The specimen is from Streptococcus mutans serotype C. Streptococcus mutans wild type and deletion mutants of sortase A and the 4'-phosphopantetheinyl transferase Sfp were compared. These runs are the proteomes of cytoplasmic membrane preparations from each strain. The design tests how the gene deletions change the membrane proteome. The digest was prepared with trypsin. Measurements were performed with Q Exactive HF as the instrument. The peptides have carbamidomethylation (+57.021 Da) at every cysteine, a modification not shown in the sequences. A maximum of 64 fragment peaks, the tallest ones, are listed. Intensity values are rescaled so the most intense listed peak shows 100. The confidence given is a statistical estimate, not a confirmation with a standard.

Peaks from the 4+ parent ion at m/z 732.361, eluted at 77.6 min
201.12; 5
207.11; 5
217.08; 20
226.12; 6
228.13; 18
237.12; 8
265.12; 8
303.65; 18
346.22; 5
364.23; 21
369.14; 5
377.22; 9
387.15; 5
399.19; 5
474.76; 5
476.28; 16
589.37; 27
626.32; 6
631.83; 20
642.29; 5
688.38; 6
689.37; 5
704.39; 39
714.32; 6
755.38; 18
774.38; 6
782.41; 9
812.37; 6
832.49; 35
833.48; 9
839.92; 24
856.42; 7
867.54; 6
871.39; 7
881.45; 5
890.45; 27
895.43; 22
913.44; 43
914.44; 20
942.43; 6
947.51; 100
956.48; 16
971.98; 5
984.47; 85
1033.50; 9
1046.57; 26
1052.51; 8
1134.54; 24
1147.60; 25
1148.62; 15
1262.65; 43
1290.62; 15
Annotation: 377.22 (y3 +TTR); 476.28 (y4 +V); 589.37 (y5 +I); 704.39 (y6 +D); 832.49 (y7 +K); 947.51 (y8 +N[+0.9840]); 1046.57 (y9 +V); 1262.65 (y11 +DT); 631.83 (y11 2+); 688.38 (y12 2+ +I); 782.41 (y14 2+ +TS); 839.92 (y15 2+ +D); 890.45 (y16 2+ +T); 971.98 (y17 2+ +Y); 364.23 (b3 +ILH); 626.32 (b5 +FD); 755.38 (b6 +E); 856.42 (b7 +T); 913.44 (b8 +G); 984.47 (b9 +A); 881.45 (y16-H2O 2+); 346.22 (b3-H2O); 895.43 (b8-H2O); 956.48 (a9); 201.12 (SI internal); 217.08 (TD internal); 237.12 (YT-CO internal); 265.12 (YT internal)
Candidate: ILHFDETGAYTDTSIDTVN[+0.9840]KDIVTTR
Reliability: 0.99
Modifications: deamidation on N19
Formula: C127H200N32O47
Explained intensity: 73%
Backbone bonds with an ion: 18 of 25
Observed mass: 2925.415 Da
Stretches of unproven order: I1-H3, F4-D5, T13-S14, D16-T17, T24-R26